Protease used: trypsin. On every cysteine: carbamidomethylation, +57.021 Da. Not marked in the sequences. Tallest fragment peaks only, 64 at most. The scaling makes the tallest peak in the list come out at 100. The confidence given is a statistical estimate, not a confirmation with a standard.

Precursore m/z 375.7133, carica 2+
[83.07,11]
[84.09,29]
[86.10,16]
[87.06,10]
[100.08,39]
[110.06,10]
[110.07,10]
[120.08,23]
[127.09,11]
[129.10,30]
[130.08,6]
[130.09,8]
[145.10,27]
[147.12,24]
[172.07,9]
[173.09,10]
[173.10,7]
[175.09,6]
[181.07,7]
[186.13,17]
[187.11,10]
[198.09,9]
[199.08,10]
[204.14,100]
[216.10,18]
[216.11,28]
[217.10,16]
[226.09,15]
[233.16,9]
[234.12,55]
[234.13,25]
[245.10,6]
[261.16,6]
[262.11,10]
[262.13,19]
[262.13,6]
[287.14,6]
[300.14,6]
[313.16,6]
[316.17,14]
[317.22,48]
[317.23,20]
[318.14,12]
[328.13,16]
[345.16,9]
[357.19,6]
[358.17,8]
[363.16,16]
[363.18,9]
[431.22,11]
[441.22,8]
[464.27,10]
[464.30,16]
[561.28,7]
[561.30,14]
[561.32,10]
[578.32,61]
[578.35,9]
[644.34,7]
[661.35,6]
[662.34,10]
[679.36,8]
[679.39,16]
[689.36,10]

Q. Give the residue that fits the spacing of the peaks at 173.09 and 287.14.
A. A gap of 114.05 fits asparagine (N), residue mass 114.04.

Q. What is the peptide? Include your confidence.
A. ATNFLGK
Confidence: firm, 99%

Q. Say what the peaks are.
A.
  147.12 y1
  204.14 y2
  317.22 y3
  464.30 y4
  578.32 y5
  679.39 y6
  173.09 b2
  287.14 b3
  129.10 y1-H2O
  186.13 y2-H2O
  187.11 y2-NH3
  561.30 y5-NH3
  662.34 y6-NH3
  145.10 a2
  87.06 imm(N)
  120.08 imm(F)

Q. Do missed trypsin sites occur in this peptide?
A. No.

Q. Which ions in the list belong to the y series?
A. y1, y2, y3, y4, y5 and y6.

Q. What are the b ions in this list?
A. b2 and b3.

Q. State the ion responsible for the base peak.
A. Ion: y2. m/z: 204.14. Corresponds to the last 2 residues (GK), charge 1+.